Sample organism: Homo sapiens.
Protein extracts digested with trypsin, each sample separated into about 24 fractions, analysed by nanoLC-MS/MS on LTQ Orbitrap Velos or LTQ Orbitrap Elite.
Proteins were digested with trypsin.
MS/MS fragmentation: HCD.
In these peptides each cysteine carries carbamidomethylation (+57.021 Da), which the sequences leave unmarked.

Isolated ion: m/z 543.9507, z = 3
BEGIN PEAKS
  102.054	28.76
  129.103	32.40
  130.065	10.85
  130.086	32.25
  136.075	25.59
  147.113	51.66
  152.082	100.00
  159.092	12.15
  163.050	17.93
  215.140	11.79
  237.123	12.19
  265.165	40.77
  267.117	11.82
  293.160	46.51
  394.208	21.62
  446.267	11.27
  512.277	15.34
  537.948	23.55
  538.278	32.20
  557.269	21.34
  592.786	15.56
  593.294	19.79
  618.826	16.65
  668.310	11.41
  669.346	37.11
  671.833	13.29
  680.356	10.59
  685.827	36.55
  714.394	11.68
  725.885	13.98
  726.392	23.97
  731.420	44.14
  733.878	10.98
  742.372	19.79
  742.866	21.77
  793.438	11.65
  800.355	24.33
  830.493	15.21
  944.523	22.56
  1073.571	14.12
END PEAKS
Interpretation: (+42.01)-HLTYENVERWLK
Confidence: confident
Mods: acetylation on the N-terminus
Measured neutral mass: 1628.830 Da
Order not fixed by the main ion series: E8-R9
What each peak is:
BEGIN PEAKS
  102.054	28.76 = immonium E
  129.103	32.40 = y1-H2O
  130.065	10.85 = ?
  130.086	32.25 = y1-NH3
  136.075	25.59 = immonium Y
  147.113	51.66 = y1
  152.082	100.00 = a1
  159.092	12.15 = immonium W
  163.050	17.93 = ?
  215.140	11.79 = internal-LT
  237.123	12.19 = ?
  265.165	40.77 = a2
  267.117	11.82 = ?
  293.160	46.51 = b2
  394.208	21.62 = b3
  446.267	11.27 = ?
  512.277	15.34 = ?
  537.948	23.55 = prec-H2O³⁺
  538.278	32.20 = prec-NH3³⁺
  557.269	21.34 = b4
  592.786	15.56 = b9²⁺
  593.294	19.79 = ?
  618.826	16.65 = y9²⁺
  668.310	11.41 = b5-H2O
  669.346	37.11 = y10²⁺
  671.833	13.29 = ?
  680.356	10.59 = ?
  685.827	36.55 = b10²⁺
  714.394	11.68 = y5-NH3
  725.885	13.98 = y11²⁺
  726.392	23.97 = y11²⁺ isotope
  731.420	44.14 = y5
  733.878	10.98 = ?
  742.372	19.79 = b11²⁺
  742.866	21.77 = ?
  793.438	11.65 = ?
  800.355	24.33 = b6
  830.493	15.21 = y6
  944.523	22.56 = y7
  1073.571	14.12 = y8
END PEAKS